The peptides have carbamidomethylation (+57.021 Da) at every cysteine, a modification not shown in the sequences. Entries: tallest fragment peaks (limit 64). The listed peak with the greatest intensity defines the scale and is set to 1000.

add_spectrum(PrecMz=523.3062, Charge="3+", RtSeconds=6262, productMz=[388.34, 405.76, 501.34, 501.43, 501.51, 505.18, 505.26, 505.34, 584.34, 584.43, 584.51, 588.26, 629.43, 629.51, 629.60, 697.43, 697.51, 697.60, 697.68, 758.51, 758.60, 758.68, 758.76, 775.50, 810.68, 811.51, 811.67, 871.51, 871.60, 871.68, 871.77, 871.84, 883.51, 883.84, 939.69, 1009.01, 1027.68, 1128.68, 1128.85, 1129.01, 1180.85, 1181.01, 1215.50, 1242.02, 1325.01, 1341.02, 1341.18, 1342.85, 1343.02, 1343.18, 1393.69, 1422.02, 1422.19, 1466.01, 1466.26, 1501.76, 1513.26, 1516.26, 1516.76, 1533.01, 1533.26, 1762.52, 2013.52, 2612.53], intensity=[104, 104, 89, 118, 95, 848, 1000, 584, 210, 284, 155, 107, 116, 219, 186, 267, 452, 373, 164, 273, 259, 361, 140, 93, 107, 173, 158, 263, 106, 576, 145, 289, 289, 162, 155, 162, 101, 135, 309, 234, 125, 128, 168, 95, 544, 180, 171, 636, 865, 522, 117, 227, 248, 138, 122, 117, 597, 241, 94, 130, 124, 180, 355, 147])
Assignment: NLQDIIIEQLQLK - good, 90%
Modified residues: none
Calculated monoisotopic mass: 1566.8981 Da
Error: -0.9 ppm
Bonds covered: 8 of 12
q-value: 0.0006
Source protein: CTP synthase (pyrG, Q6MUA3)
Position in protein: 256-268
Cleavage: one end was not made by the enzyme
Fragment matches: 388.34 is y3 | 405.76 is b7++ | 501.43 is y4 | 584.43 is b5 | 629.51 is y5 | 697.51 is b6 | 758.68 is y6 | 810.68 is b7 | 871.68 is y7 | 939.69 is b8 | 1181.01 is b10 | 1341.02 is y11 | 1422.19 is b12

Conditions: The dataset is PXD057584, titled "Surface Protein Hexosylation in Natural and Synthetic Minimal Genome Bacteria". Species in the dataset: Mycoplasmoides genitalium G37 and Mycoplasma mycoides subsp. capri str. GM12. The study tests whether the surface protein hexosylation system, which uses hexoses cleaved from exogenous oligosaccharides, is conserved in minimal-genome mycoplasmas, including the synthetic minimal bacterium JCVI-Syn3A. Membrane-enriched proteins were digested and analysed by LC-MS/MS to find hexosylated peptides and sites. Conditions of this sample: strain: JCVI-Syn3A; material: membrane-enriched cell fraction; genotype: synthetic minimal genome; medium: SP4 medium with 3 mg/mL maltose; time: stationary phase; extract: trypsin/Lys-C digest, C18 cleanup. The digesting enzyme was trypsin. For these measurements the instrument was LTQ Orbitrap Velos Pro. Fragment tolerance: 0.5 m/z.